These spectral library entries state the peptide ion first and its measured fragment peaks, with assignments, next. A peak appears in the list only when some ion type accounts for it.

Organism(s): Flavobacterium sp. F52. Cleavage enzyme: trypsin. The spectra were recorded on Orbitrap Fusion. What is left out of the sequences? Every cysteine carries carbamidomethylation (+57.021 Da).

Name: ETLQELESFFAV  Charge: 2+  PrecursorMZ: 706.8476
336.189[309] <y3>
371.194[279] <int(LQE)>
453.218[261] <int(SFFA)>
454.231[261] <b4-H2O>
455.218[250] <b4-NH3>
472.242[485] <b4>
583.271[897] <b5-H2O>
601.282[636] <b5>
696.363[224] <b6-H2O>
714.369[1000] <b6>
825.405[397] <b7-H2O>
843.412[345] <b7>
912.436[974] <b8-H2O>
913.428[496] <b8-NH3>
930.449[853] <b8>
1059.500[470] <b9-H2O>
1060.499[915] <b9-NH3>
ID confidence: secure